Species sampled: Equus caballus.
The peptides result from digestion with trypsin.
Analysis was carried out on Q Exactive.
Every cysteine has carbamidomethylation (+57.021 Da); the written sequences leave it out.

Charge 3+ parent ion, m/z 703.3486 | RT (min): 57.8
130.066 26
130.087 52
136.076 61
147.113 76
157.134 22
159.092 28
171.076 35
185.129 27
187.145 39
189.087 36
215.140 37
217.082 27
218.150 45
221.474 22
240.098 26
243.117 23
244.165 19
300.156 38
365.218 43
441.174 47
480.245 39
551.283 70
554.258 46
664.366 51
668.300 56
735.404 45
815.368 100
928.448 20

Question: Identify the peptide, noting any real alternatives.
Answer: DSTHLNFLTSEQALADFAK
ID confidence: secure, 99%

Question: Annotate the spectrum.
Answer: 147.11 -> y1; 218.15 -> y2; 365.22 -> y3; 480.25 -> y4; 551.28 -> y5; 664.37 -> y6; 735.40 -> y7; 441.17 -> b4; 554.26 -> b5; 668.30 -> b6; 815.37 -> b7; 928.45 -> b8; 130.09 -> y1-NH3; 157.13 -> internal AL-CO; 171.08 -> internal ST-H2O; 185.13 -> internal AL; 187.15 -> internal LT-CO; 189.09 -> internal ST; 215.14 -> internal LT; 217.08 -> internal SE; 300.16 -> internal LAD

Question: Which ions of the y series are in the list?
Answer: y1, y2, y3, y4, y5, y6 and y7.

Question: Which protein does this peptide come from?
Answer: Lysosomal Pro-X carboxypeptidase (PRCP, F6UJZ8), residues 138 to 156; number of other genes with the same peptide: 1.

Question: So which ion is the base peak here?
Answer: m/z 815.368, ion b7, the first 7 residues (DSTHLNF), charge 1+.

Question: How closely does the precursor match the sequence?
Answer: The m/z calculates to 703.3480, so the error is +0.8 ppm.